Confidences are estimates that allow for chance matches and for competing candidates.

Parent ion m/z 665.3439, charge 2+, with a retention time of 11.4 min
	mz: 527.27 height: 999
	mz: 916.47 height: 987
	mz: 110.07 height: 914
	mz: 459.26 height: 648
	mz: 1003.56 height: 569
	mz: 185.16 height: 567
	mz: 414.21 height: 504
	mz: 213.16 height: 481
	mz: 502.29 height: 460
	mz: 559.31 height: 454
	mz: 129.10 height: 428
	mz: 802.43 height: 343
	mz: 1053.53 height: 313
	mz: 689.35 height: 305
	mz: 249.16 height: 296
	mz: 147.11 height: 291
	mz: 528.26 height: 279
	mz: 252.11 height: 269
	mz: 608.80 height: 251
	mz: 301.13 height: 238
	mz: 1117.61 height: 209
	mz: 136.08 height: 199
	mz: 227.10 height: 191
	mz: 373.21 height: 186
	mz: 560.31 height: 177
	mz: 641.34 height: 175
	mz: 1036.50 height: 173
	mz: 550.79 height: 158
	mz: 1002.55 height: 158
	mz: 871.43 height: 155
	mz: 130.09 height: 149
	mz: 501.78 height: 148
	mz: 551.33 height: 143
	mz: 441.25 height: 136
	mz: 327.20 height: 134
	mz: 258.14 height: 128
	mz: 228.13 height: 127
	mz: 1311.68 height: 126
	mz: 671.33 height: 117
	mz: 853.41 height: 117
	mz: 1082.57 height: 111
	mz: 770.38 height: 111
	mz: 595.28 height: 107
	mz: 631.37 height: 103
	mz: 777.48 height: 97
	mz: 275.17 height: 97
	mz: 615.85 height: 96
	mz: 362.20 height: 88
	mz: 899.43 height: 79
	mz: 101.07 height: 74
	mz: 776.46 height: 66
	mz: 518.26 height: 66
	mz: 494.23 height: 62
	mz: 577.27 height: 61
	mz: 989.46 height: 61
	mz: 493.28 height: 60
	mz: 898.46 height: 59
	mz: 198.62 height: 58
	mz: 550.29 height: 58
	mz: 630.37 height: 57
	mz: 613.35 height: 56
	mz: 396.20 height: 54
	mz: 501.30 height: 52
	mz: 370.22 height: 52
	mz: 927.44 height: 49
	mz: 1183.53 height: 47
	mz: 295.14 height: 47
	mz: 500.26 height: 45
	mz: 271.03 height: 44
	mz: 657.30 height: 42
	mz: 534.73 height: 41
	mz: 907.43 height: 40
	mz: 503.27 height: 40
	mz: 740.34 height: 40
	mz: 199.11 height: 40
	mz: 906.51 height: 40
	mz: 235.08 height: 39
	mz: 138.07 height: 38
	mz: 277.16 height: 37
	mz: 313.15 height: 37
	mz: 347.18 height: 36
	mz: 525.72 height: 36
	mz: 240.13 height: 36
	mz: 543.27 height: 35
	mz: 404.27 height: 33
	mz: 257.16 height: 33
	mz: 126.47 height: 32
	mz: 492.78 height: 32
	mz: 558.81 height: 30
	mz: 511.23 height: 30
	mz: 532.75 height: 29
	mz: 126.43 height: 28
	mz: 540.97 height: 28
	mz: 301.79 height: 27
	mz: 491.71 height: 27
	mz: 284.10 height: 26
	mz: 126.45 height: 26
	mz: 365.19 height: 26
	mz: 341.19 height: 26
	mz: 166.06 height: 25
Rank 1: IYHNIETPSQK [high]
Modified residues: none
Calculated monoisotopic mass: 1328.6725 Da
Intensity explained: 61%
Cleavages seen: 10 of 10
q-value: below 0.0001
Taxon: Sordaria macrospora
Observed mass: 1328.673 Da
Ion assignments:
* 527.27 = y9^2
* 916.47 = y8
* 110.07 = imm(H)
* 459.26 = y4
* 414.21 = b3
* 129.10 = y1-18
* 802.43 = y7
* 1053.53 = y9
* 689.35 = y6
* 249.16 = a2
* 147.11 = y1
* 528.26 = b4
* 252.11 = int(HN)
* 608.80 = y10^2
* 301.13 = int(YH)
* 136.08 = imm(Y)
* 560.31 = y5
* 641.34 = b5
* 1036.50 = y9-17
* 871.43 = b7
* 130.09 = y1-17
* 441.25 = y4-18
* 258.14 = y2-17
* 228.13 = int(NI)
* 671.33 = y6-18
* 853.41 = b7-18
* 770.38 = b6
* 275.17 = y2
* 362.20 = y3
* 101.07 = imm(Q)
* 518.26 = y9-18^2
* 898.46 = y8-18
* 613.35 = a5
* 396.20 = b3-18
* 295.14 = int(PSQ-18)
* 500.26 = a4
* 199.11 = int(TP)
* 277.16 = b2
* 313.15 = int(PSQ)
* 543.27 = y5-17
* 257.16 = y2-18
* 511.23 = b4-17
* 365.19 = int(HNI)
Probable co-eluting peptide: VLNPEFKKPEK/2 at m/z 664.88, with b2 213.16, b3 327.20, y3 373.21, y4 501.30, y8 1002.55

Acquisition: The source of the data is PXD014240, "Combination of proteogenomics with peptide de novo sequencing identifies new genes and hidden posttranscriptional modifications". Source species: Sordaria macrospora. Conditions of this sample: strain: R19027 (wild type); genotype: wild type; genome: PRJNA391581; material: mycelium; time: 7 days; medium: BMM liquid medium; method: trypsin digestion, pH 8. Digestion protease: trypsin.